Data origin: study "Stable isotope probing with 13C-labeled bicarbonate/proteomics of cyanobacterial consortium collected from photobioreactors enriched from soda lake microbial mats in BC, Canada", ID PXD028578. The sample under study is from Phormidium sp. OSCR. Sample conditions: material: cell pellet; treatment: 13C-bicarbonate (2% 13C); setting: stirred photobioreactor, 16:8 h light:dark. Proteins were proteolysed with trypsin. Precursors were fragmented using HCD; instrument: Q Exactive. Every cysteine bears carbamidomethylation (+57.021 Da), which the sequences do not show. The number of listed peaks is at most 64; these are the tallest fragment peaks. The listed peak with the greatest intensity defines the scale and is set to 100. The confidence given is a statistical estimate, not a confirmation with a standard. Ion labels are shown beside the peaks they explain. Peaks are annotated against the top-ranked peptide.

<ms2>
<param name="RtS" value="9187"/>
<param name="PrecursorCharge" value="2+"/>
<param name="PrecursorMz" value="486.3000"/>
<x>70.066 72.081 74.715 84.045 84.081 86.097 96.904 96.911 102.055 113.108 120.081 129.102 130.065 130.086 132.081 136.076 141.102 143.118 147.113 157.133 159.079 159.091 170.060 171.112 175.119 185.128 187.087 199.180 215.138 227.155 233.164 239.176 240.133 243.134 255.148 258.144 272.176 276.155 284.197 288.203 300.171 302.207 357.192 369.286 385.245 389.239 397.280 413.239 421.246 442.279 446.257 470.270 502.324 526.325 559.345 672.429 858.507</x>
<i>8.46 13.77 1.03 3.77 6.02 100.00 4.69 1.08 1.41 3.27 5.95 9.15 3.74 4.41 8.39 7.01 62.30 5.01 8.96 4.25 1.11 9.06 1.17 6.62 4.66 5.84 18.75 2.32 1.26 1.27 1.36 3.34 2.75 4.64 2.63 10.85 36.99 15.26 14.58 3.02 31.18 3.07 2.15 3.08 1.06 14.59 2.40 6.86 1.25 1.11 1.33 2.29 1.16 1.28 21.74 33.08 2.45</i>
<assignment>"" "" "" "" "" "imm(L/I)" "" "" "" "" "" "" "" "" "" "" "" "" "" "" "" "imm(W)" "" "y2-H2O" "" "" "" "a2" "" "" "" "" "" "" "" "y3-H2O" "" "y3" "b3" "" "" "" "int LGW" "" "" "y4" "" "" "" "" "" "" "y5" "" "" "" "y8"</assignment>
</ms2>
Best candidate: LLGWLISGI
Estimated confidence: 0.85
Also possible: VWIALLEK (0.05)
The fragments do not clearly separate these candidates.
Chemical formula: C48H78N10O11
Error: +0.3 ppm
Share of listed intensity explained: 33%
Bonds covered: 5 of 8
Neutral mass: 970.585 Da
Cleavage: one end was not made by the enzyme